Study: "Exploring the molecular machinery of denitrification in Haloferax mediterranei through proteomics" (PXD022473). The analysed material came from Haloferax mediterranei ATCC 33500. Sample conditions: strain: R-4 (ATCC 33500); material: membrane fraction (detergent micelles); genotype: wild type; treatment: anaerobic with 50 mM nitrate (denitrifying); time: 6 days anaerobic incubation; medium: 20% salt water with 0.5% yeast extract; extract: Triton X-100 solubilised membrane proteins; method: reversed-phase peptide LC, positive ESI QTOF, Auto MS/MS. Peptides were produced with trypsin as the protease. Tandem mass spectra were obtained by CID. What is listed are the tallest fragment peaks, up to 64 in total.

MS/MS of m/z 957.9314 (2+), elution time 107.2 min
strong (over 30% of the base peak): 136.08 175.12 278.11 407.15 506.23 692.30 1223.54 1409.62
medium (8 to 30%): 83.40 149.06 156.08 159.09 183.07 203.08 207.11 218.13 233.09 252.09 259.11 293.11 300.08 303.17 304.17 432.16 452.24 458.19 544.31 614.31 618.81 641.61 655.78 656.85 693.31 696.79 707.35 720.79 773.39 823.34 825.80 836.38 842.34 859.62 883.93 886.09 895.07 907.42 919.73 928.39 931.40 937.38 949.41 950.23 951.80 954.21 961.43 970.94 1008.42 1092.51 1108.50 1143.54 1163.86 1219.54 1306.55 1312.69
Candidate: [Carbamyl]-AYEVWMNAAEQQFER
Probability: 0.90
Could also be: none close
Modifications: carbamylation on the N-terminus | Calculated monoisotopic mass: 1913.8366 Da | Share of listed intensity explained: 52% | Backbone bonds with an ion: 10 of 14 | Protein's organism: Haloferax mediterranei | Precursor neutral mass: 1913.848 Da | Order not shown by the fragments: A1-Y2, Q11-E14
Assignments:
immonium Y 136.08
y1 175.12
b2 278.11
b3 407.15
b4 506.23
b5 692.30
y11-NH3^2+ 696.79
y5 707.35
b6 823.34
y6 836.38
y7 907.42
b7 937.38
p-NH3^2+ 949.41
y8-NH3 961.43
b8 1008.42
y9 1092.51
y10 1223.54
y11 1409.62